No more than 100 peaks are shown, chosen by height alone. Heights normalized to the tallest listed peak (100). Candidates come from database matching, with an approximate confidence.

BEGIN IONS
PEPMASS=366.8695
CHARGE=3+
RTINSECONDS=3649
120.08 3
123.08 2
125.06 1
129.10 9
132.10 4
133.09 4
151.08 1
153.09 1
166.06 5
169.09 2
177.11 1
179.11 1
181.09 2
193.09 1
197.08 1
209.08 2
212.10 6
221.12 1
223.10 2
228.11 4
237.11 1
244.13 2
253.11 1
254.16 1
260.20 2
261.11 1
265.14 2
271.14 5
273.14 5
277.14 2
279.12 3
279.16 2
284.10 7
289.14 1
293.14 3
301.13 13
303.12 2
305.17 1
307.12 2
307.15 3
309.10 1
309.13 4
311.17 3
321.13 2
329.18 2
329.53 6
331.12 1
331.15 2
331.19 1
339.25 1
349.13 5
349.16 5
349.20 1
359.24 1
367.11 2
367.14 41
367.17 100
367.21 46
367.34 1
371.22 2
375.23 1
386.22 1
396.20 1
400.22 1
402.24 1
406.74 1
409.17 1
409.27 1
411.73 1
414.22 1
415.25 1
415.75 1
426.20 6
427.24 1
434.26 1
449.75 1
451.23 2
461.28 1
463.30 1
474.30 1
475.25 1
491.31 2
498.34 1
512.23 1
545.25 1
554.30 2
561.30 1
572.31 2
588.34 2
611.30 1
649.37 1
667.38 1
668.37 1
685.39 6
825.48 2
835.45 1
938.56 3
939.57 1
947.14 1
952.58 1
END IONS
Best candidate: IYHPNVDKL (fairly confident, 90%)
Modifications: none
Formula: C51H79N13O14
Precursor mass error: -0.2 ppm
Matched intensity: 6%
Backbone bonds with an ion: 8 of 8
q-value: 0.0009
Precursor neutral mass: 1097.587 Da
Order not shown by the fragments: none
Fragment ions:
685.39	y6
132.10	y1
260.20	y2
329.18	y8(3+)
588.34	y5
375.23	y3
414.22	b3
668.37	y6-17
667.38	y6-18
474.30	y4
386.22	a3
396.20	b3-18
411.73	y7(2+)
475.25	b8-18(2+)

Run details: organism=Homo sapiens. Sample conditions: material: lung tumor tissue; clinical group: non-small cell lung carcinoma; extract: MHC class I immunoprecipitation (W6/32), eluted peptides. No enzymatic digestion preceded the measurement of these peptides. Which instrument? orbitrap.